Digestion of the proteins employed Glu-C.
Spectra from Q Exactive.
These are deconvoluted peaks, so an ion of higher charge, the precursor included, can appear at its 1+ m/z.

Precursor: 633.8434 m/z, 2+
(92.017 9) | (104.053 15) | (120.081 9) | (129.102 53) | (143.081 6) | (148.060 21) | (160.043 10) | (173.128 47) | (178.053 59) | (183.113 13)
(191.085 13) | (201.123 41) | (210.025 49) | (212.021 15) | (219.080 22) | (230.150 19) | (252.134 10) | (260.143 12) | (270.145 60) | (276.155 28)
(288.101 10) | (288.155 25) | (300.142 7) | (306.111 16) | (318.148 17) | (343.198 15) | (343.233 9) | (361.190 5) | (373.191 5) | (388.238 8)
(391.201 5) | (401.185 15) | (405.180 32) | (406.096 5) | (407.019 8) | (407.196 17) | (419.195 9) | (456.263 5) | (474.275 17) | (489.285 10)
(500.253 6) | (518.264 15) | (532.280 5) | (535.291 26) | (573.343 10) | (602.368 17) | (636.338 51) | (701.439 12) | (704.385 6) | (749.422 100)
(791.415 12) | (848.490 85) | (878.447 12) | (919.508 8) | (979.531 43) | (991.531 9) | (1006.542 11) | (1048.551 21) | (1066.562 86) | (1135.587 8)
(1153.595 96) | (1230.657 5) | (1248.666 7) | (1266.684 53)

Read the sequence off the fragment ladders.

The precursor m/z of 633.8434 at charge 2+ translates to a neutral mass of 1265.672 Da.

y series, read from the C-terminus, starting from water plus a proton (19.018):
y1 148.060: +129.042 = E
y2 276.155: +128.095 = K
y3 407.196: +131.041 = M
y4 535.291: +128.095 = K
y5 636.338: +101.047 = T
y6 749.422: +113.084 = L/I
y7 848.490: +99.068 = V
y8 979.531: +131.041 = M
y9 1066.562: +87.031 = S
y10 1153.595: +87.033 = S
Remainder from the last y ion to MH+: 113.08 = L/I

b series, N-terminal end first, starting from the mass of a proton (1.007):
b2 201.123: +200.116 = a gap consistent with L/I + S, or T + V
b3 288.155: +87.032 = S
b4 419.195: +131.040 = M
b5 518.264: +99.069 = V
b ion 991.531: +473.267 = a gap, not read here
Taking water and the last b ion from MH+ leaves 257.14 = a gap consistent with E + K, or R + T

Record: peptide ISSMVLTKMKE, matched; mass 1265.672 Da, calculated. Note that the steps do not separate L from I.

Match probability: 99%
Peak annotations: 104.053 imm. M; 148.060 y1; 173.128 a2; 183.113 b2-H2O; 191.085 int. SM-CO; 201.123 b2; 219.080 int. SM; 230.150 int. TK; 260.143 int. KM; 270.145 b3-H2O; 276.155 y2; 288.101 int. SSM-H2O; 288.155 b3; 306.111 int. SSM; 318.148 int. SMV; 343.233 int. LTK; 361.190 int. TKM; 388.238 int. KMK; 391.201 a4; 401.185 b4-H2O; 405.180 int. SSMV; 407.196 y3; 419.195 b4; 474.275 int. LTKM; 489.285 int. TKMK; 500.253 b5-H2O; 518.264 b5; 535.291 y4; 636.338 y5; 749.422 y6; 848.490 y7; 979.531 y8; 991.531 b9; 1048.551 y9-H2O; 1066.562 y9; 1135.587 y10-H2O; 1153.595 y10; 1266.684 precursor